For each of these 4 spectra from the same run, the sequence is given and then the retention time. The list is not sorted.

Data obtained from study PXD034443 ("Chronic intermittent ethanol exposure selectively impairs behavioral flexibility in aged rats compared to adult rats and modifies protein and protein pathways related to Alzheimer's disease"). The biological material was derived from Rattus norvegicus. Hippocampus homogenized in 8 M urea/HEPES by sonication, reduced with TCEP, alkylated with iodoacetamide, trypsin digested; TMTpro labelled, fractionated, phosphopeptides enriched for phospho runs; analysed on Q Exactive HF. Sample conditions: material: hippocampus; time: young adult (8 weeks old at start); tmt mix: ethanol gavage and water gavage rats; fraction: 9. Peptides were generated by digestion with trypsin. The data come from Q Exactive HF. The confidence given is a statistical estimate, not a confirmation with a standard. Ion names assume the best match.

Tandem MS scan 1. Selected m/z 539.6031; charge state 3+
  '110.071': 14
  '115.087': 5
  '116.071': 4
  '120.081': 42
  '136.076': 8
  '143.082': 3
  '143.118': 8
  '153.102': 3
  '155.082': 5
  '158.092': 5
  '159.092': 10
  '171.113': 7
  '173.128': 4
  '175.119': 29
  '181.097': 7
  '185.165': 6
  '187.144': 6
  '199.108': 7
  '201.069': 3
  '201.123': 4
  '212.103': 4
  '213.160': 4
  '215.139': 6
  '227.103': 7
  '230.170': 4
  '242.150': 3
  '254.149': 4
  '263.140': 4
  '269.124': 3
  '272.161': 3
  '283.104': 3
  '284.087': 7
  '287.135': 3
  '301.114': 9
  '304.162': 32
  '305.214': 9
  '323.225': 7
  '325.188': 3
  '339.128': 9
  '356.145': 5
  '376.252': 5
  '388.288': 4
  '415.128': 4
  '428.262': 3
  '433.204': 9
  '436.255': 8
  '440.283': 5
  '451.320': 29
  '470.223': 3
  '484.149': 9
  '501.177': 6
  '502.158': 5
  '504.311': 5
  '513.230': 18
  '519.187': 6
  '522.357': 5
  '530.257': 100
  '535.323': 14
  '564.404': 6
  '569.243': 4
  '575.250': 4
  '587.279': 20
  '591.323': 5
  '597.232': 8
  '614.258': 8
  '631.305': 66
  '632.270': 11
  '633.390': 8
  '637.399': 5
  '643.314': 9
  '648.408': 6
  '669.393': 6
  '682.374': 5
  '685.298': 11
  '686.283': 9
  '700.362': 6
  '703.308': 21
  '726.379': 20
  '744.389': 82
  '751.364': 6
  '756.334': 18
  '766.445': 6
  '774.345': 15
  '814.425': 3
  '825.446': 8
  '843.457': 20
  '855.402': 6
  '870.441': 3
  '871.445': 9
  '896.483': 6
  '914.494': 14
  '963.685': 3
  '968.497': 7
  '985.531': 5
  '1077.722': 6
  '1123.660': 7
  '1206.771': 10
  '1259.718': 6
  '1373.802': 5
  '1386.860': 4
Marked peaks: 175.119 -> y1 +R | 304.162 -> y2 +E | 433.204 -> y3 +E | 530.257 -> y4 +P | 631.305 -> y5 +T | 744.389 -> y6 +L | 843.457 -> y7 +V | 914.494 -> y8 +A | 985.531 -> y9 +A | 301.114 -> b3 +QGD | 519.187 -> b5 +MS | 632.270 -> b6 +L | 703.308 -> b7 +A | 774.345 -> b8 +A | 287.135 -> y2-NH3 | 513.230 -> y4-NH3 | 726.379 -> y6-H2O | 825.446 -> y7-H2O | 896.483 -> y8-H2O | 283.104 -> b3-H2O | 284.087 -> b3-NH3 | 415.128 -> b4-NH3 | 501.177 -> b5-H2O | 502.158 -> b5-NH3 | 614.258 -> b6-H2O | 685.298 -> b7-H2O | 686.283 -> b7-NH3 | 756.334 -> b8-H2O | 855.402 -> b9-H2O | 158.092 -> a2 | 115.087 -> int. AA-CO | 143.082 -> int. AA | 143.118 -> int. AV-CO | 171.113 -> int. AV | 173.128 -> int. SL-CO | 181.097 -> int. TP-H2O | 185.165 -> int. VL-CO | 187.144 -> int. LT-CO | 199.108 -> int. TP | 201.123 -> int. SL | 213.160 -> int. VL | 215.139 -> int. LT | 227.103 -> int. PE | 242.150 -> int. AAV | 254.149 -> int. SLA-H2O | 272.161 -> int. SLA | 356.145 -> int. PEE
Likeliest peptide: QGDMSLAAVLTPEER, 0.99
Retention time: 81.7 min

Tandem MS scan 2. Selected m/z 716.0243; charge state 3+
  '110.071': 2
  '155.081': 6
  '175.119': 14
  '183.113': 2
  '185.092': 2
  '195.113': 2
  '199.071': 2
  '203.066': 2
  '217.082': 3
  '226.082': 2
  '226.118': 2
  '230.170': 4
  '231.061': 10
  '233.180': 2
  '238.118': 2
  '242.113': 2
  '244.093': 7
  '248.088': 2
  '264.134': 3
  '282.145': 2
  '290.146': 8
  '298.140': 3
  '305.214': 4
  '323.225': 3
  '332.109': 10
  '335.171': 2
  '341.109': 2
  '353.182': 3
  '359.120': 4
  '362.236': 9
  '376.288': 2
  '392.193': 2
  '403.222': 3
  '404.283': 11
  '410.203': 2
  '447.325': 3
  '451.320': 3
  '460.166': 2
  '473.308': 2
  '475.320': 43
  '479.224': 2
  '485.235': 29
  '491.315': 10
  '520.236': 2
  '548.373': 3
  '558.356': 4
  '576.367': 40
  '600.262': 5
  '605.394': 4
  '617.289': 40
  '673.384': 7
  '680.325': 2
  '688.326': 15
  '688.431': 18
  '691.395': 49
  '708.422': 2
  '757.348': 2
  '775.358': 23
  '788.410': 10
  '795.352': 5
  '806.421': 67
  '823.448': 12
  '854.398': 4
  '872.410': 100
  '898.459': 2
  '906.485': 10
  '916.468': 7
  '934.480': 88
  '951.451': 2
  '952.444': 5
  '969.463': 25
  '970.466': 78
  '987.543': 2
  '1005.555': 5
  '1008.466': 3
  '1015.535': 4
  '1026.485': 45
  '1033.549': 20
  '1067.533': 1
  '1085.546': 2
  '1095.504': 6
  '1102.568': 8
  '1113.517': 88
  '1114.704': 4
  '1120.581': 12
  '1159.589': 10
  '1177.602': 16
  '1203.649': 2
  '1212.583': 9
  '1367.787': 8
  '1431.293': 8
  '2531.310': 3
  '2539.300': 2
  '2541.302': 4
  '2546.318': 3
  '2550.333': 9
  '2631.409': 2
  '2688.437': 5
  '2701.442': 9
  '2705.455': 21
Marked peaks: 175.119 -> y1 +R | 290.146 -> y2 +D | 520.236 -> y4 +TE | 617.289 -> y5 +P | 688.326 -> y6 +A | 775.358 -> y7 +S | 872.410 -> y8 +P | 969.463 -> y9 +P | 485.235 -> y9++ | 1026.485 -> y10 +G | 1113.517 -> y11 +S | 1212.583 -> y12 +V | 362.236 -> b1 +(+304.21)-G | 475.320 -> b2 +L | 576.367 -> b3 +T | 691.395 -> b4 +D | 806.421 -> b5 +D | 934.480 -> b6 +Q | 1033.549 -> b7 +V | 1120.581 -> b8 +S | 1177.602 -> b9 +G | 600.262 -> y5-NH3 | 757.348 -> y7-H2O | 854.398 -> y8-H2O | 951.451 -> y9-H2O | 952.444 -> y9-NH3 | 1008.466 -> y10-H2O | 1095.504 -> y11-H2O | 558.356 -> b3-H2O | 673.384 -> b4-H2O | 788.410 -> b5-H2O | 916.468 -> b6-H2O | 1015.535 -> b7-H2O | 1102.568 -> b8-H2O | 1159.589 -> b9-H2O | 447.325 -> a2 | 548.373 -> a3 | 906.485 -> a6 | 1005.555 -> a7 | 155.081 -> int. GP | 185.092 -> int. PS | 195.113 -> int. PP | 199.071 -> int. TD-H2O | 203.066 -> int. DD-CO | 217.082 -> int. TD | 231.061 -> int. DD | 242.113 -> int. SGP | 244.093 -> int. DQ | 264.134 -> int. PPS-H2O | 282.145 -> int. PPS | 332.109 -> int. TDD | 353.182 -> int. PPSA | 359.120 -> int. DDQ | 460.166 -> int. TDDQ | 305.214 -> tag ion
Likeliest peptide: (+304.21)-GLTDDQVSGPPSAPTEDR, 0.99
Retention time: 56.5 min

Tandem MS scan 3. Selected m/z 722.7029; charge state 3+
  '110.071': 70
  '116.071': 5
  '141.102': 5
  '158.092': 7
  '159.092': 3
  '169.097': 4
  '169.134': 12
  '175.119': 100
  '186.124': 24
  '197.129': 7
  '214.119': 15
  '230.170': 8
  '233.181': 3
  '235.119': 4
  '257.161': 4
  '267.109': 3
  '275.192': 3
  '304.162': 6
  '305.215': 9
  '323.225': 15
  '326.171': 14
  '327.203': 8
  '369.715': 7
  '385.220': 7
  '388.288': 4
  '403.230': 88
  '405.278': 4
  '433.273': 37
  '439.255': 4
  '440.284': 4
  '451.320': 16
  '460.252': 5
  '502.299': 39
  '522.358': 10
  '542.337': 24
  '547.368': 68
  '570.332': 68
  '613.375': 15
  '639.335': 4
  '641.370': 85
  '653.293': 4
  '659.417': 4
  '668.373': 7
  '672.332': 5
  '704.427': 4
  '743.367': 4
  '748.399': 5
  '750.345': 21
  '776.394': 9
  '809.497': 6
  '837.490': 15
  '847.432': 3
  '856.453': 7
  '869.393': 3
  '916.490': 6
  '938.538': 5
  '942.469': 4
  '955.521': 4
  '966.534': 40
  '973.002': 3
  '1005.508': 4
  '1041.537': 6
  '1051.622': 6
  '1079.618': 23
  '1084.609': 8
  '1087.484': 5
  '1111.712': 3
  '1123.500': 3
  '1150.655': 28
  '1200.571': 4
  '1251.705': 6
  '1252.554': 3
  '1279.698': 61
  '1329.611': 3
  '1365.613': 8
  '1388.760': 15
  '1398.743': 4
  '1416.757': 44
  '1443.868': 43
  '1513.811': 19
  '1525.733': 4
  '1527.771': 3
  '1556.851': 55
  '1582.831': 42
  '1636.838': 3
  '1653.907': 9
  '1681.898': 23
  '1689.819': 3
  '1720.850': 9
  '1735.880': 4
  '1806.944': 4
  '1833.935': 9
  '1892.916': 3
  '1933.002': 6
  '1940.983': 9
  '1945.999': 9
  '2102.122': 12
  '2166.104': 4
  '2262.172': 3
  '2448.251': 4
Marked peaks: 175.119 -> y1 +R | 403.230 -> y3 +EV | 502.299 -> y4 +V | 653.293 -> y5 +C(+47.98) | 750.345 -> y6 +P | 1087.484 -> y9 +AEH | 1200.571 -> y10 +I | 1329.611 -> y11 +E | 1525.733 -> y13 +PV | 433.273 -> b1 +(+304.21)-Q | 570.332 -> b2 +H | 641.370 -> b3 +A | 369.715 -> b4++ +P | 837.490 -> b5 +V | 966.534 -> b6 +E | 1079.618 -> b7 +I | 1150.655 -> b8 +A | 1279.698 -> b9 +E | 1416.757 -> b10 +H | 1513.811 -> b11 +P | 1892.916 -> b14 +C(+47.98)VE | 158.092 -> y1-NH3 | 257.161 -> y2-NH3 | 385.220 -> y3-H2O | 869.393 -> y7-H2O | 1398.743 -> b10-H2O | 748.399 -> b11-H2O++ | 405.278 -> a1 | 542.337 -> a2 | 613.375 -> a3 | 809.497 -> a5 | 938.538 -> a6 | 1051.622 -> a7 | 1251.705 -> a9 | 1388.760 -> a10 | 2166.104 -> prec | 141.102 -> int. AP-CO | 169.097 -> int. AP | 169.134 -> int. PV-CO | 197.129 -> int. PV | 235.119 -> int. HP | 267.109 -> int. EH | 326.171 -> int. PVE | 439.255 -> int. PVEI | 639.335 -> int. PVEIAE | 110.071 -> imm H | 305.215 -> tag ion
Likeliest peptide: (+304.21)-QHAPVEIAEHPC(+47.98)VEVR, 0.90
Retention time: 52.7 min

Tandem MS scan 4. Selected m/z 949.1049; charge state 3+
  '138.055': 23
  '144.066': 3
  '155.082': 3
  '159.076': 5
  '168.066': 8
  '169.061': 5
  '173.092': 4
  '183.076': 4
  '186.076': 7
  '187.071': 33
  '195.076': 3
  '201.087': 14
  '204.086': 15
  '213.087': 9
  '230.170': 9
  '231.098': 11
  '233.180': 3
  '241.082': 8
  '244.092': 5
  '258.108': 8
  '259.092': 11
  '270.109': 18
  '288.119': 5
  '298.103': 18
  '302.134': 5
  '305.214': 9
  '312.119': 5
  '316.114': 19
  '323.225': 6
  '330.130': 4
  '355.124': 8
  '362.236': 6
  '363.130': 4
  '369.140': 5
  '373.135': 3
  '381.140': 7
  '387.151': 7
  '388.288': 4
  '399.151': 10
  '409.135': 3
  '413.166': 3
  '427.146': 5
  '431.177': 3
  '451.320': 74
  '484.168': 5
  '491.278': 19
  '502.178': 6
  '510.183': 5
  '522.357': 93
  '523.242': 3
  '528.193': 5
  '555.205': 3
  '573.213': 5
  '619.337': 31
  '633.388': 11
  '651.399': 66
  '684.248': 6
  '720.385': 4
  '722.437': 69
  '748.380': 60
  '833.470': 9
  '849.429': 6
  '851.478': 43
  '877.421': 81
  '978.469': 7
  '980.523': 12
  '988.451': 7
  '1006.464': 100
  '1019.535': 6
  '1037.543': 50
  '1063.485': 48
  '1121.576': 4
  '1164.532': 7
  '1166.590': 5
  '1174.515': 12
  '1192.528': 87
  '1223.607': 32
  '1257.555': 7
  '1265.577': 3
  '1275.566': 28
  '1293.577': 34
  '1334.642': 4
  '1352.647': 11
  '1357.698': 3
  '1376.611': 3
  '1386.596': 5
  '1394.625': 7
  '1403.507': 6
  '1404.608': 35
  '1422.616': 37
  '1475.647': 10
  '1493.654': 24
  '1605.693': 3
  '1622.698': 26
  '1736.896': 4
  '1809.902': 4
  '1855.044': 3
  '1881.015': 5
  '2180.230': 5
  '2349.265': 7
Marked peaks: 451.320 -> y1 +K(+304.21) | 522.357 -> y2 +A | 651.399 -> y3 +E | 722.437 -> y4 +A | 851.478 -> y5 +E | 980.523 -> y6 +E | 1037.543 -> y7 +G | 1166.590 -> y8 +E | 1223.607 -> y9 +G | 1352.647 -> y10 +E | 362.236 -> b1 +(+304.21)-G | 491.278 -> b2 +E | 619.337 -> b3 +Q | 748.380 -> b4 +E | 877.421 -> b5 +E | 1006.464 -> b6 +E | 1063.485 -> b7 +G | 1192.528 -> b8 +E | 1293.577 -> b9 +T | 1422.616 -> b10 +E | 1493.654 -> b11 +A | 1622.698 -> b12 +E | 633.388 -> y3-H2O | 833.470 -> y5-H2O | 1019.535 -> y7-H2O | 1334.642 -> y10-H2O | 988.451 -> b6-H2O | 1174.515 -> b8-H2O | 1275.566 -> b9-H2O | 1404.608 -> b10-H2O | 1475.647 -> b11-H2O | 720.385 -> a4 | 849.429 -> a5 | 978.469 -> a6 | 1164.532 -> a8 | 1265.577 -> a9 | 1394.625 -> a10 | 159.076 -> int. EG-CO | 169.061 -> int. EG-H2O | 173.092 -> int. EA-CO | 183.076 -> int. EA-H2O | 187.071 -> int. EG | 201.087 -> int. EA | 213.087 -> int. ET-H2O | 231.098 -> int. ET | 241.082 -> int. EE-H2O | 244.092 -> int. GEG | 258.108 -> int. EQ | 259.092 -> int. EE | 270.109 -> int. GET-H2O | 288.119 -> int. GET | 298.103 -> int. EEG-H2O | 302.134 -> int. TEA | 312.119 -> int. EAE-H2O | 316.114 -> int. EEG | 330.130 -> int. EAE | 369.140 -> int. EQE-H2O | 373.135 -> int. EGEG | 387.151 -> int. EQE | 431.177 -> int. ETEA | 305.214 -> tag ion
Likeliest peptide: (+304.21)-GEQEEEGETEAEGEGEEAEAK(+304.21), 0.99
Retention time: 46.7 min